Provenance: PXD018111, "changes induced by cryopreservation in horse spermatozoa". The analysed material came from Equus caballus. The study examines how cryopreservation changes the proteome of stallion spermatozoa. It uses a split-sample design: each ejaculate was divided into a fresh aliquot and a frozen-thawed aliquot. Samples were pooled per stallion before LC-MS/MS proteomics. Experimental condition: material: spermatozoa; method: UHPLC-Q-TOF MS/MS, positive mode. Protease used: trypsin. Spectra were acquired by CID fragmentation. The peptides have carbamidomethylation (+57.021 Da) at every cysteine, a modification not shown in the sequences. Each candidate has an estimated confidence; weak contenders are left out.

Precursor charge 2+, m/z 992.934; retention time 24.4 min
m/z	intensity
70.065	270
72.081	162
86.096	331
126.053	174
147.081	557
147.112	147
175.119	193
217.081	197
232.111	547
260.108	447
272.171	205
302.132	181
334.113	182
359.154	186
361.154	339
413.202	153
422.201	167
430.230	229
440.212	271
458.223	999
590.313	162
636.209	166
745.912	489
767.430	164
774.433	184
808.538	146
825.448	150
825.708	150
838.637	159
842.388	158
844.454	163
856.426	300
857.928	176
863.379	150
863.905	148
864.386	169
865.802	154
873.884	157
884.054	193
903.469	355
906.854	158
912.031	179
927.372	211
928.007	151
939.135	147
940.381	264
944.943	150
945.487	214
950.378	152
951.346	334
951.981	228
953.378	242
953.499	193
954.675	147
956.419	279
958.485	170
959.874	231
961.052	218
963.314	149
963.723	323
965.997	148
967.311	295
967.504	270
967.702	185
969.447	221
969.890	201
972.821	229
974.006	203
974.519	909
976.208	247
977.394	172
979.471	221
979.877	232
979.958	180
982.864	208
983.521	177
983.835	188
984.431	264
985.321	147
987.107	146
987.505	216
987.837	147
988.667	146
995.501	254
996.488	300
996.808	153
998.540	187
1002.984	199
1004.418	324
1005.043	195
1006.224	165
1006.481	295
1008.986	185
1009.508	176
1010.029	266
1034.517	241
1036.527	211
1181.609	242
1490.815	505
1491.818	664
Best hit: CVTCDSEVMEALNSLEK
Estimated confidence: likely, 80%
Lower-ranked matches: none of these (unlikely, 20%)
Measured neutral mass: 1983.853 Da
Ions assigned: a2 (232.111), b2 (260.108), y8 (903.469), b3 (361.154), b8 (951.346), immonium L/I (86.096), precursor-NH3++ (984.431), y9 (1034.517), y7 (774.433), b5 (636.209), immonium V (72.081), y5 (590.313), y15++ (863.379), y1 (147.112)